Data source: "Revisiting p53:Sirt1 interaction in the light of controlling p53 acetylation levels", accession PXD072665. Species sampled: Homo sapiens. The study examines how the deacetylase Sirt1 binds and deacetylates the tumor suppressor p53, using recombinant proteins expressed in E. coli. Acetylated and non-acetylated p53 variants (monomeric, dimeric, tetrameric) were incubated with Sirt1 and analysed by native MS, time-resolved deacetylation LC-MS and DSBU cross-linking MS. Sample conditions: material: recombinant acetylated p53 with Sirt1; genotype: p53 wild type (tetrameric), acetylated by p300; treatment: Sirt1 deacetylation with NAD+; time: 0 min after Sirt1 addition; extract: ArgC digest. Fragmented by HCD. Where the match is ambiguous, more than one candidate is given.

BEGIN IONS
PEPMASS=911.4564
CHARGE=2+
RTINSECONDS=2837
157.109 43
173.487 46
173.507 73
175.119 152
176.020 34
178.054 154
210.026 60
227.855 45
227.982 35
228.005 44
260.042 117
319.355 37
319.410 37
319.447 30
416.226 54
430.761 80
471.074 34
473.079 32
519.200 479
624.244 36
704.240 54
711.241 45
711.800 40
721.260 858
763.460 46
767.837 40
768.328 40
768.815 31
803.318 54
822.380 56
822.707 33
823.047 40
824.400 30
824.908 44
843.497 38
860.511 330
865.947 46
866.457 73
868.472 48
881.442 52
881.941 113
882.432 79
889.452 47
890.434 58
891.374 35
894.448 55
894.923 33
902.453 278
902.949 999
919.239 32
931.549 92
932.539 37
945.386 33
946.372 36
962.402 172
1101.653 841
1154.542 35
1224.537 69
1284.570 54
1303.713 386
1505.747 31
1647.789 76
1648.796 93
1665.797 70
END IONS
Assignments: 175.119 y1 +R, 763.460 y6, 860.511 y7 +P, 931.549 y8 +A, 1101.653 y10 +GL, 1303.713 y12 +SD, 1665.797 y15 +C[+57.0215]SD, 519.200 b4, 721.260 b6 +SD, 891.374 b8 +GL, 962.402 b9 +A, 1284.570 b12 +PPQ, 1647.789 b15 +HLI, 824.400 b15 2+, 157.109 y1-H2O, 843.497 y7-NH3, 1648.796 y15-NH3, 704.240 b6-NH3, 945.386 b9-NH3, 902.453 p-H2O 2+, 902.949 p-NH3 2+, 824.908 b15 2+ isotope
Match: RC[+57.0215]SDSDGLAPPQHLIR (99%)
Monoisotopic mass: 1820.8952 Da
Matched intensity: 71%
From protein: Cellular tumor antigen p53 (TP53, P04637)
Protein positions: 181-196
Taxon: Homo sapiens